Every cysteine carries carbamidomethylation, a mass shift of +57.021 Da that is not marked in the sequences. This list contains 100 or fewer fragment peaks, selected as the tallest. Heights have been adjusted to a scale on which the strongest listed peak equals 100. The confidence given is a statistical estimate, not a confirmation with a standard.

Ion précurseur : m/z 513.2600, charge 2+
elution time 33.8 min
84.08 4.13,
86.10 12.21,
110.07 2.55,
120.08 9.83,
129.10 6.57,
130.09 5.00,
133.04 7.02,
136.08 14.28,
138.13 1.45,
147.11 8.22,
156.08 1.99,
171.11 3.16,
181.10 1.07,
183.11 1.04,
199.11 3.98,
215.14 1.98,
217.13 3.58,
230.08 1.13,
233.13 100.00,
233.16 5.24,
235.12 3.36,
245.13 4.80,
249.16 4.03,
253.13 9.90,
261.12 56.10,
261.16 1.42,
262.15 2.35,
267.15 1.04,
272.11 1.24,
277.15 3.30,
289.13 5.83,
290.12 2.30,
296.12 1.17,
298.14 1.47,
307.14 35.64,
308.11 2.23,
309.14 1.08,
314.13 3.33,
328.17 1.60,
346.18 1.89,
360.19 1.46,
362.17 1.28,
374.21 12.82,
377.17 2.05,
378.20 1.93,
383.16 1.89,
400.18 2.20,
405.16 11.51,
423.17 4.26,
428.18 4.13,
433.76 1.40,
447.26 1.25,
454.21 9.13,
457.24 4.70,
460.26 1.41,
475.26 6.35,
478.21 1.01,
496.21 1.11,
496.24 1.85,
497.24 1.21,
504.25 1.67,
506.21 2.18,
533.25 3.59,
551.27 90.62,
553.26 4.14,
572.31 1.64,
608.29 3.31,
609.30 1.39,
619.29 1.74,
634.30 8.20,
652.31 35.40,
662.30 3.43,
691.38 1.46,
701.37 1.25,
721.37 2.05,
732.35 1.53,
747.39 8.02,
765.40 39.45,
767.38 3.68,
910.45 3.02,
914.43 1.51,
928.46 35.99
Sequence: PYLTPFCK
Conf.: 0.99
Runners-up: none in contention
Modified residues: only the fixed ones
Calculated mass: 1024.5052 Da
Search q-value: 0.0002
Order not shown by the fragments: none
Peak annotations: 147.11 y1, 307.14 y2, 454.21 y3, 551.27 y4, 652.31 y5, 765.40 y6, 928.46 y7, 261.12 b2, 374.21 b3, 475.26 b4, 572.31 b5, 129.10 y1-18, 130.09 y1-17, 289.13 y2-18, 290.12 y2-17, 533.25 y4-18, 634.30 y5-18, 747.39 y6-18, 910.45 y7-18, 457.24 b4-18, 701.37 b6-18, 233.13 a2, 447.26 a4, 504.25 precursor-18^2+, 171.11 int(TP-28), 181.10 int(TP-18), 199.11 int(TP), 215.14 int(LT), 217.13 int(PF-28), 245.13 int(PF), 249.16 int(YL-28), 277.15 int(YL), 308.11 int(FC), 328.17 int(TPF-18), 346.18 int(TPF), 360.19 int(YLT-18), 378.20 int(YLT), 405.16 int(PFC), 506.21 int(TPFC), 84.08 imm(K-17), 86.10 imm(L/I), 120.08 imm(F), 133.04 imm(C(cam)), 136.08 imm(Y)

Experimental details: The sample was taken from Prevotella intermedia ATCC 25611 = DSM 20706. Recorded for this sample: strain: ATCC 25611. Enzyme used for proteolysis: trypsin. The mass spectrometer used for acquisition was Orbitrap Fusion Lumos.